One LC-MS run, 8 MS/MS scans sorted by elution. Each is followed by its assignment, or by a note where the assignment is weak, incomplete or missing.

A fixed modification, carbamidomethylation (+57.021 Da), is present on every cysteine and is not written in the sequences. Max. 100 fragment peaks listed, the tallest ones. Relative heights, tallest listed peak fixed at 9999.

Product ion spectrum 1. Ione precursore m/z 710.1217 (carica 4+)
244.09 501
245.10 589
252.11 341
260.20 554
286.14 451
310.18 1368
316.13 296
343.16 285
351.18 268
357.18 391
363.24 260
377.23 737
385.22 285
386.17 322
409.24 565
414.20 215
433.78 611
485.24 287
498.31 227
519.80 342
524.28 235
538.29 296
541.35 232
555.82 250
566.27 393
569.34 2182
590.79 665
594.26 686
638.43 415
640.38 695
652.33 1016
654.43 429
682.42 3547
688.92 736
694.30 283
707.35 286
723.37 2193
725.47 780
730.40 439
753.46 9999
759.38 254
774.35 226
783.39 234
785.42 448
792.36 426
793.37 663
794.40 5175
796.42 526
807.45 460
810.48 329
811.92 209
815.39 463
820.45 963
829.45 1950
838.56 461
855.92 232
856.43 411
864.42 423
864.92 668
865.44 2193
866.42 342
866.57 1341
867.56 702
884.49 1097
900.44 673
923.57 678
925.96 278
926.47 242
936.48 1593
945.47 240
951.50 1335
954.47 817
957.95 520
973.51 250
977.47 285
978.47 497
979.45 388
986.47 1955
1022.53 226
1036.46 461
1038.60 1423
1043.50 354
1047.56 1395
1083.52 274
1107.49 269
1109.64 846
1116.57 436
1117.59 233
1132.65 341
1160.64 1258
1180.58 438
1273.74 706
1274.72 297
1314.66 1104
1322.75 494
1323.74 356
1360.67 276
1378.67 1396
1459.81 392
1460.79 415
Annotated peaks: 310.18 is y2, 409.24 is y3, 538.29 is y4, 652.33 is y5, 723.37 is y6, 794.40 is y7, 865.44 is y8, 936.48 is y9, 1083.52 is y10, 1180.58 is y11, 590.79 is y11++, 1378.67 is y13, 815.39 is y15++, 864.92 is y16++, 900.44 is y17++, 957.95 is y18++, 986.47 is y19++, 385.22 is b3, 498.31 is b4, 569.34 is b5, 682.42 is b6, 753.46 is b7, 377.23 is b7++, 433.78 is b8++, 923.57 is b9, 1038.60 is b10, 519.80 is b10++, 1109.64 is b11, 1322.75 is b13, 1459.81 is b14, 730.40 is b14++, 829.45 is b16++, 951.50 is b18++, 1022.53 is b20++, 1116.57 is y11-CH4SO, 1314.66 is y13-CH4SO, 1360.67 is y13-H2O, 783.39 is y15-CH4SO++, 855.92 is y16-H2O++, 925.96 is y18-CH4SO++, 954.47 is y19-CH4SO++, 977.47 is y19-H2O++, 820.45 is b16-H2O++, 541.35 is a5, 654.43 is a6, 244.09 is int NE, 245.10 is int PM[Oxidation], 252.11 is int NH, 286.14 is int LGD, 316.13 is int PM[Oxidation]A, 343.16 is int NEV, 351.18 is int VNH, 357.18 is int ALGD, 386.17 is int AANE, 414.20 is int ANEV, 856.43 is y16-H2O++ iso1
Peptide candidates:
1) DLRLAIALGDAVNHPTPM[Oxidation]AAAANEVYK - 0.99
Modified residues: oxidation on M18
Calculated mass: 2836.4542 Da
Share of listed intensity explained: 72%
Order taken from the database: D1-R3, P15-T16, Y26-K27

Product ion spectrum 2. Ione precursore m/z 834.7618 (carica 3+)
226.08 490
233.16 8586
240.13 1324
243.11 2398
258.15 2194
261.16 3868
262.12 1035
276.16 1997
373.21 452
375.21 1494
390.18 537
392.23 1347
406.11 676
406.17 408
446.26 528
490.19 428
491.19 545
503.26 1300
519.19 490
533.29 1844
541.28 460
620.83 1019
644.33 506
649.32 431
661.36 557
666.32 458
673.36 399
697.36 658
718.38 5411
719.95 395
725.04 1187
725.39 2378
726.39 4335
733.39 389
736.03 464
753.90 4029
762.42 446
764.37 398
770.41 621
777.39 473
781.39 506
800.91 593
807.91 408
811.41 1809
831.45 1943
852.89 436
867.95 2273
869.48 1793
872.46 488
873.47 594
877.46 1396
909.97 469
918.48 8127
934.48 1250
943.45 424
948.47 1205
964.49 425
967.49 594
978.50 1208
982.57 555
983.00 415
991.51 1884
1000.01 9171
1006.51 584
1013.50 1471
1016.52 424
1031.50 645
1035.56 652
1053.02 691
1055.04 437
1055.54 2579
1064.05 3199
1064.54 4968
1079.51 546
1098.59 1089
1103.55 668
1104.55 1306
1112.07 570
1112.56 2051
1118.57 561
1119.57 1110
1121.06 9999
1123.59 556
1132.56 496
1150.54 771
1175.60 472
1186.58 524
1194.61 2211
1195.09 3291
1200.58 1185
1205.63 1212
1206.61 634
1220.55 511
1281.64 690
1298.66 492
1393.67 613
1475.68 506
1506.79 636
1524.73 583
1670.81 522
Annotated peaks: 276.16 is y2, 446.26 is y4, 533.29 is y5, 661.36 is y6, 718.38 is y7, 831.45 is y8, 1035.56 is y10, 697.36 is y13++, 1506.79 is y14, 753.90 is y14++, 811.41 is y15++, 867.95 is y16++, 918.48 is y17++, 1000.01 is y18++, 1121.06 is y20++, 1194.61 is y21++, 261.16 is b2, 375.21 is b3, 503.26 is b4, 666.32 is b5, 1670.81 is b14, 1064.05 is b19++, 258.15 is y2-H2O, 644.33 is y6-NH3, 1104.55 is y11-H2O, 909.97 is y17-NH3++, 991.51 is y18-NH3++, 1112.07 is y20-H2O++, 1112.56 is y20-NH3++, 1055.04 is b19-H2O++, 1055.54 is b19-NH3++, 233.16 is a2, 243.11 is int NQ, 262.12 is int FN, 390.18 is int FNQ, 406.17 is int NQY
Peptide candidates:
1) IFNQYTLDLRDSGFIGQSAVEK with an M+1 precursor - 0.90
Modified residues: none
Calculated mass: 2500.2598 Da
Share of listed intensity explained: 61%
Order taken from the database: R10-S12, G13-F14, E21-K22

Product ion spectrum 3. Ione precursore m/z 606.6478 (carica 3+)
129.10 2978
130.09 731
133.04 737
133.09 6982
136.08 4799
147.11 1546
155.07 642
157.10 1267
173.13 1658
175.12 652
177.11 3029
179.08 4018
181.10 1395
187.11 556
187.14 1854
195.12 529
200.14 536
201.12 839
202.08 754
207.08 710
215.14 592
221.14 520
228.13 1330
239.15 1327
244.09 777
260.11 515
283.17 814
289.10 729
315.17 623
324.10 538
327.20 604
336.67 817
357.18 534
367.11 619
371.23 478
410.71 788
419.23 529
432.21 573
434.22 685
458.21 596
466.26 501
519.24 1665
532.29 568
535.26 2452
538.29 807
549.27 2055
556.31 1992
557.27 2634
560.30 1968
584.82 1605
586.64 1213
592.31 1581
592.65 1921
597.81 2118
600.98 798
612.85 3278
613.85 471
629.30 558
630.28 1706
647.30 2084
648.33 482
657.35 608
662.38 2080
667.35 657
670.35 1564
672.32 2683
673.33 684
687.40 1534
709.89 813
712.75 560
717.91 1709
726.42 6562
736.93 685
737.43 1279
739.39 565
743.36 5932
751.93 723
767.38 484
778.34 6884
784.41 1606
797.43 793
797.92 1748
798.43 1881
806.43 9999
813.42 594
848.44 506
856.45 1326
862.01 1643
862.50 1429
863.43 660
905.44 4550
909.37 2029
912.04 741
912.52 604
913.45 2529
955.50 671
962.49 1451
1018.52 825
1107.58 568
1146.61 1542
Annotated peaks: 175.12 is y1, 434.22 is y3, 535.26 is y4, 672.32 is y5, 336.67 is y5++, 743.36 is y6, 856.45 is y7, 955.50 is y8, 556.31 is y9++, 612.85 is y10++, 662.38 is y11++, 726.42 is y12++, 806.43 is y13++, 207.08 is b1, 367.11 is b2, 863.43 is b6, 432.21 is b6++, 962.49 is b7, 538.29 is b8++, 1146.61 is b9, 717.91 is y12-NH3++, 797.43 is y13-H2O++, 797.92 is y13-NH3++, 813.42 is b13-H2O++, 179.08 is a1, 600.98 is precursor-NH3+++, 133.04 is imm C(cam), 136.08 is imm Y, 798.43 is y13-NH3++ iso1
Peptide candidates:
1) [Carbamyl]-YCQVIRVIAHTQMR - 0.99
Modified residues: carbamylation on the N-terminus
Calculated mass: 1816.9189 Da
Share of listed intensity explained: 40%
Order taken from the database: Q12-M13

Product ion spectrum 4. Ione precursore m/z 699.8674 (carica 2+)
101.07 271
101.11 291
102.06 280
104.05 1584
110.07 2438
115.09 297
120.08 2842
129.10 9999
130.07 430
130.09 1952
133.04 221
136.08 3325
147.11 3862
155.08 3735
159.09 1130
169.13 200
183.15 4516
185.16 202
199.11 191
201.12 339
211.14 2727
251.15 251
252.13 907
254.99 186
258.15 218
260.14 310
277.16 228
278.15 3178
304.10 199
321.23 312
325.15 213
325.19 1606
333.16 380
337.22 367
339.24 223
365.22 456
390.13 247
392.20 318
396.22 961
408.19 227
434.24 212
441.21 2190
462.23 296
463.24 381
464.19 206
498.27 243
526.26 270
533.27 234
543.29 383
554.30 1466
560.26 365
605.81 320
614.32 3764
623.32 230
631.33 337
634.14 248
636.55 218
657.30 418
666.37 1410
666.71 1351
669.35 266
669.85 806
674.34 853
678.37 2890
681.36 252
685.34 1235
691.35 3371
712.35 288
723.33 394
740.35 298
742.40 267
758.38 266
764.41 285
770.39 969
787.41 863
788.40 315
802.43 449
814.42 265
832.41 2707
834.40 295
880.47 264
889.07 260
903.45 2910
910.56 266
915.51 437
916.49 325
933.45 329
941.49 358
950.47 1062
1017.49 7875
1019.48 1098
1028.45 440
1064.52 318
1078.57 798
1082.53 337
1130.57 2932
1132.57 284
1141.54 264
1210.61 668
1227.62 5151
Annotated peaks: 147.11 is y1, 278.15 is y2, 441.21 is y3, 554.30 is y4, 685.34 is y5, 832.41 is y6, 903.45 is y7, 1017.49 is y8, 1130.57 is y9, 1227.62 is y10, 614.32 is y10++, 129.10 is y1-H2O, 130.09 is y1-NH3, 260.14 is y2-H2O, 408.19 is y6-NH3++, 1210.61 is y10-NH3, 251.15 is b2-H2O, 252.13 is b2-NH3, 365.22 is b3-NH3, 941.49 is b8-NH3, 691.35 is precursor-NH3++, 183.15 is int PL-CO, 211.14 is int PL, 277.16 is int LY, 325.19 is int PLN, 333.16 is int NAF, 392.20 is int FML, 396.22 is int PLNA, 463.24 is int AFML, 543.29 is int PLNAF, 674.34 is int PLNAFM, 101.11 is imm K, 104.05 is imm M, 120.08 is imm F, 136.08 is imm Y
Peptide candidates:
1) [Carbamyl]-KPLNAFMLYMK - 0.99
Modified residues: carbamylation on the N-terminus
Calculated mass: 1397.7200 Da
Share of listed intensity explained: 69%
Order taken from the database: none

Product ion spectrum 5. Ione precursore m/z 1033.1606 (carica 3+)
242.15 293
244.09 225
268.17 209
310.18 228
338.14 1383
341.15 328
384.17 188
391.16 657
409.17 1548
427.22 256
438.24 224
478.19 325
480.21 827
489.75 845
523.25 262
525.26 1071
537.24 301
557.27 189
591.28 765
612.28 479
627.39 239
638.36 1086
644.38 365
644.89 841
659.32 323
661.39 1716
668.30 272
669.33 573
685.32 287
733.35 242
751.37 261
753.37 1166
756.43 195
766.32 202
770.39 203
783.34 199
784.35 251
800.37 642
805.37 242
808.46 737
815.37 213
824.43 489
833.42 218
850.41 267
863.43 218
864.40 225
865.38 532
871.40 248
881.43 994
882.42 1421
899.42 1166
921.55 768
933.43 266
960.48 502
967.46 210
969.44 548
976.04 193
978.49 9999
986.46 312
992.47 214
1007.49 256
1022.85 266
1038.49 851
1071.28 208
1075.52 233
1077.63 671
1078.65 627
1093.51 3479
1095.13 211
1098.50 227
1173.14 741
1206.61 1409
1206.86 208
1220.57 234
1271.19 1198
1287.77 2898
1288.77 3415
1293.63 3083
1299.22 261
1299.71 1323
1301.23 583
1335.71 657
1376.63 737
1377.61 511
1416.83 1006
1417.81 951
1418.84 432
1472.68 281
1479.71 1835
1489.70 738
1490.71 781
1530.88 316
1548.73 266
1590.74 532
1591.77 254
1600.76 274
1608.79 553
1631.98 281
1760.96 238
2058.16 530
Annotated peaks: 310.18 is y2, 438.24 is y3, 525.26 is y4, 638.36 is y5, 753.37 is y6, 824.43 is y7, 881.43 is y8, 978.49 is y9, 489.75 is y9++, 1093.51 is y10, 1206.61 is y11, 1293.63 is y12, 1479.71 is y13, 557.27 is b5, 685.32 is b6, 800.37 is b7, 899.42 is b8, 986.46 is b9, 1376.63 is b12, 1489.70 is b13, 863.43 is y8-H2O, 864.40 is y8-NH3, 960.48 is y9-H2O, 1075.52 is y10-H2O, 1590.74 is y14-NH3, 668.30 is b6-NH3, 783.34 is b7-NH3, 969.44 is b9-NH3, 1472.68 is b13-NH3, 1548.73 is precursor++, 242.15 is int LQ, 244.09 is int QD, 341.15 is int DPGA, 391.16 is int FEN, 478.19 is int SFEN, 1490.71 is b13 iso1
Peptide candidates:
1) SLQNNQDVSFENIQWSIDPGADLSQYK with an M+1 precursor - 0.90
Modified residues: none
Calculated mass: 3095.4472 Da
Share of listed intensity explained: 49%
Order taken from the database: S1-N5, F10-N12, Y26-K27

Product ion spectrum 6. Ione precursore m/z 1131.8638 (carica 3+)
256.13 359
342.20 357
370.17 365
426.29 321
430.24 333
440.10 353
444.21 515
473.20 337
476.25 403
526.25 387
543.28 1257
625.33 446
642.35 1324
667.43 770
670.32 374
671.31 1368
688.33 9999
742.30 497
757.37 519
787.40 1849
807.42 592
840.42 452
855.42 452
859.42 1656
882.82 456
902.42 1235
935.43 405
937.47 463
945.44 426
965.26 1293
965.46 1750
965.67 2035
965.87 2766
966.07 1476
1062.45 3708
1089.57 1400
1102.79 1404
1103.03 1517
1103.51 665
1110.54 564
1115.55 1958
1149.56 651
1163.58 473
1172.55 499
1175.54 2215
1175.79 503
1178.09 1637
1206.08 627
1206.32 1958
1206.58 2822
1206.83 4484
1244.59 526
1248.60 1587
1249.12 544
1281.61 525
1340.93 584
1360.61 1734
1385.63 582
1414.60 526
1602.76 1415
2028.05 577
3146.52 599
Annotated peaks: 476.25 is y4, 688.33 is y6, 787.40 is y7, 902.42 is y8, 1062.45 is y9, 1175.54 is y10, 1360.61 is y12, 1602.76 is y14, 444.21 is b4, 543.28 is b5, 642.35 is b6, 757.37 is b7, 945.44 is b9, 670.32 is y6-H2O, 671.31 is y6-NH3, 526.25 is b5-NH3, 625.33 is b6-NH3, 840.42 is b8-H2O, 342.20 is int LEV
Peptide candidates:
1) SNLEVVDTSTFGPESNILENAICDVPDQNSK with an M+1 precursor - 0.60
2) SNLEVVDTSTFGPESN[Deamidated]ILENAICDVPDQNSK - 0.30
Either deamidation, or the instrument picked a heavier isotope.

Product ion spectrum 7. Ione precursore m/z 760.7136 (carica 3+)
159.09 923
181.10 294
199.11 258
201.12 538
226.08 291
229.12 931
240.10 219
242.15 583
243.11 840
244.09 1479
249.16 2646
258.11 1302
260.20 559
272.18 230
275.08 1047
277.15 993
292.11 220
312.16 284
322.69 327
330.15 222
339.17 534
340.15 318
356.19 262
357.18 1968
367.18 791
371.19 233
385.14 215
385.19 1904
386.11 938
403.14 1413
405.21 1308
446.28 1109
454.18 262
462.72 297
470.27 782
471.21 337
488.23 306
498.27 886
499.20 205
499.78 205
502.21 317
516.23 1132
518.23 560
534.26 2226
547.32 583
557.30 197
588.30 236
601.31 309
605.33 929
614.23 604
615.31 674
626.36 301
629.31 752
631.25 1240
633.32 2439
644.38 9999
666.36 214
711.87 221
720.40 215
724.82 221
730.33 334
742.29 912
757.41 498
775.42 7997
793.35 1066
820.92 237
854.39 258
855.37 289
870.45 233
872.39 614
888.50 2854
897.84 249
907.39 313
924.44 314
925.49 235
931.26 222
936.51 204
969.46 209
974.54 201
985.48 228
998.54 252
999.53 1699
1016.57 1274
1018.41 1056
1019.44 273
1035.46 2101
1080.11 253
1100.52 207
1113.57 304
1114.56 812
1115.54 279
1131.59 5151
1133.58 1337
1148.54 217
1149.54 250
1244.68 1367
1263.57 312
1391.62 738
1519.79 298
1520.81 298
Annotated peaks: 260.20 is y2, 446.28 is y3, 547.32 is y4, 644.38 is y5, 322.69 is y5++, 775.42 is y6, 888.50 is y7, 1016.57 is y8, 1131.59 is y9, 1244.68 is y10, 277.15 is b2, 405.21 is b3, 534.26 is b4, 633.32 is b5, 793.35 is b6, 907.39 is b7, 1035.46 is b8, 1148.54 is b9, 1263.57 is b10, 1391.62 is b11, 626.36 is y5-H2O, 757.41 is y6-H2O, 999.53 is y8-NH3, 499.78 is y8-H2O++, 1113.57 is y9-H2O, 1114.56 is y9-NH3, 615.31 is b5-H2O, 249.16 is a2, 605.33 is a5, 181.10 is int PT-H2O, 199.11 is int PT, 201.12 is int EV-CO, 229.12 is int EV, 240.10 is int QE-H2O, 242.15 is int LQ, 243.11 is int NQ, 244.09 is int DQ, 258.11 is int QE, 275.08 is int CN, 330.15 is int MPT, 339.17 is int QEV-H2O, 356.19 is int NQI, 357.18 is int QEV, 367.18 is int PTW-H2O, 371.19 is int LQE, 385.19 is int PTW, 403.14 is int CNQ, 498.27 is int PTWI, 516.23 is int MPTW, 159.09 is imm W, 1149.54 is b9 iso1
Peptide candidates:
1) YLQEVCNQIDQIMPTWIK with an M+1 precursor - 0.90
Modified residues: only the fixed ones
Calculated mass: 2278.1126 Da
Share of listed intensity explained: 79%
Order taken from the database: Y1-L2, I17-K18

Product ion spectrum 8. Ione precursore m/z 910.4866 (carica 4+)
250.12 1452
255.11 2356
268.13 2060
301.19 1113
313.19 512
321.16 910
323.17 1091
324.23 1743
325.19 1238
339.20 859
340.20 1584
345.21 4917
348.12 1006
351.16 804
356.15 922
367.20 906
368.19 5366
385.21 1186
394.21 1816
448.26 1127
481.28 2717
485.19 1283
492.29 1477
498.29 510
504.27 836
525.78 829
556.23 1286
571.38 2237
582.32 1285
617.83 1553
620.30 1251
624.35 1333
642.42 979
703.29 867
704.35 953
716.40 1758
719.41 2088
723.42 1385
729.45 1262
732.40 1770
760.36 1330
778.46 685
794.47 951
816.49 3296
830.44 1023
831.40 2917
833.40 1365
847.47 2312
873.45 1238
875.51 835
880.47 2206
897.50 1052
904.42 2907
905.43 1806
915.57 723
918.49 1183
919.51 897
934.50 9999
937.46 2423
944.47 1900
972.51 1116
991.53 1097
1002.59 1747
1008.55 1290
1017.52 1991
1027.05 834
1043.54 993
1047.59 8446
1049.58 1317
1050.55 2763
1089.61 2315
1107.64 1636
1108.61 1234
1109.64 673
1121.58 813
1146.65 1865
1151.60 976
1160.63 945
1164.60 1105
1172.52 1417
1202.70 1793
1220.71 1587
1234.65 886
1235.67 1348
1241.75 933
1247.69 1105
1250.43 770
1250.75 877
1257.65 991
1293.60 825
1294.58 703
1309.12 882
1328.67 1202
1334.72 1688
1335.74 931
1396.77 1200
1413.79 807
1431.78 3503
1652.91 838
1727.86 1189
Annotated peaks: 345.21 is y3, 492.29 is y4, 719.41 is y6, 847.47 is y7, 934.50 is y8, 1047.59 is y9, 1146.65 is y10, 1247.69 is y11, 624.35 is y11++, 1334.72 is y12, 1431.78 is y13, 716.40 is y13++, 991.53 is y27+++, 255.11 is b2, 368.19 is b3, 481.28 is b4, 880.47 is b7, 1652.91 is b14, 830.44 is y7-NH3, 1413.79 is y13-H2O, 351.16 is b3-NH3, 340.20 is a3, 324.23 is int PIL, 356.15 is int PEE, 385.21 is int VADV, 485.19 is int PEEE, 498.29 is int PSTVL, 556.23 is int PEEEA, 723.42 is int PILWNV
Peptide candidates:
1) [Carbamyl]-NPILWNVADVVIKFPEEEAPSTVLSQNLFTPK - 0.99
Modified residues: carbamylation on the N-terminus
Calculated mass: 3637.9032 Da
Share of listed intensity explained: 42%
Order taken from the database: N1-P2, N6-V7, A8-F14, P15-A19, N27-L28, T30-K32

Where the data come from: Material from Homo sapiens was analysed. The sample: strain: U2OS; treatment: hydroxyurea; time: 24 h; extract: His10-SUMO-2 conjugate purification (denaturing). The digesting enzyme was trypsin. Fragmented using HCD.